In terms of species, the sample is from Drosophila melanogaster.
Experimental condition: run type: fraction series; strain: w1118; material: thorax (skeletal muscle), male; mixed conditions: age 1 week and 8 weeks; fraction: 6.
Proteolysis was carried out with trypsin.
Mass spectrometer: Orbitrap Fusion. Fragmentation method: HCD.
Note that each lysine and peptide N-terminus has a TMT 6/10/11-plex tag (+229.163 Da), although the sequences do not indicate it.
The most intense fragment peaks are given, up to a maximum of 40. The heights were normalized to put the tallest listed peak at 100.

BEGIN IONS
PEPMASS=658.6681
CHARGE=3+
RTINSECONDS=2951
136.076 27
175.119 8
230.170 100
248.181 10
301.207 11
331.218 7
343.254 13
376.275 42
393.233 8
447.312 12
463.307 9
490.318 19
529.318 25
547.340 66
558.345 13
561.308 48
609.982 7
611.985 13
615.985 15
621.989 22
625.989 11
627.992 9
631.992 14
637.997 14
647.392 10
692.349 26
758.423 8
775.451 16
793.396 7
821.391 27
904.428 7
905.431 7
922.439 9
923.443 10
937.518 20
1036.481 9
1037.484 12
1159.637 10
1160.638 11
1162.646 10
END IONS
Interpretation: TTEMETNYDLGNK
Confidence in the match: secure, 99%
Modified residues: only the fixed ones
Calculated monoisotopic mass: 1972.9818 Da
Precursor error: +0.4 ppm
Bonds covered: 10 of 12
Source protein: RuvB-like helicase 2 (rept, Q9V3K3)
Taxon: Drosophila melanogaster
Neutral mass: 1972.982 Da
Residues whose order the peaks leave open: T2-E3, D9-L10
Identified fragments:
136.076 immonium Y
230.170 cleaved tag
331.218 b_1
376.275 y_1
490.318 y_2
547.340 y_3
561.308 b_3
692.349 b_4
758.423 y_5-NH3
775.451 y_5
793.396 a_5
821.391 b_5
904.428 b_6-H2O
905.431 b_6-H2O iso1
922.439 b_6
923.443 b_6 iso1
1036.481 b_7